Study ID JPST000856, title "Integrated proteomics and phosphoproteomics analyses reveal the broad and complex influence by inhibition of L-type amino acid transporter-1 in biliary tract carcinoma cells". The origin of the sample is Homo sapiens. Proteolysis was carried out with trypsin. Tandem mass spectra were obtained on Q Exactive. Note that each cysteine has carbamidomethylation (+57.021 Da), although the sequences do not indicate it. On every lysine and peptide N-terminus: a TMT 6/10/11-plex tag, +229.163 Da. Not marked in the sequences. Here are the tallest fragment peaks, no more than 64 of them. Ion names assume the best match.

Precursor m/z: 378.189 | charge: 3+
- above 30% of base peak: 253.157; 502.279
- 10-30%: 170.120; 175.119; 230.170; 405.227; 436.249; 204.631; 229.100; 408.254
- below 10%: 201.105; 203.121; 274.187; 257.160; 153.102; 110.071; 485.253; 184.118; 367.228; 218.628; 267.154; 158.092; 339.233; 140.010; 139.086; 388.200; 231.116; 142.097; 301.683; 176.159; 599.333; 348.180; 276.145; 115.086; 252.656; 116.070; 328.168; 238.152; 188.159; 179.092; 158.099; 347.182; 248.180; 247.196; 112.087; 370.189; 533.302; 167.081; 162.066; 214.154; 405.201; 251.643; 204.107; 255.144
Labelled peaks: {"110.071": "immonium H", "112.087": "immonium R-NH3", "158.092": "y1-NH3+", "175.119": "y1+", "184.118": "b1++", "218.628": "b2-H3PO4++", "230.170": "cleaved tag", "251.643": "y4++", "257.160": "y2-NH3+", "267.154": "b3-H3PO4++", "274.187": "y2+", "328.168": "PMV internal", "339.233": "a1+", "367.228": "b1+", "388.200": "y3-NH3+", "405.227": "y3+", "436.249": "b2-H3PO4+", "485.253": "y4-NH3+", "502.279": "y4+", "533.302": "b3-H3PO4+", "599.333": "y5+"}
Peptide matches:
- HS[+79.9663]PPMVR, very strong, 99%
Modifications: phosphorylation on S2; Molecular formula: C43[13C]4H79N13[15N]O14PS; Matched intensity: 42%; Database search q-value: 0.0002; Protein match: Phosphoribosyl pyrophosphate synthase-associated protein 2 (PRPSAP2, O60256); Location: 226-232; Taxon: Homo sapiens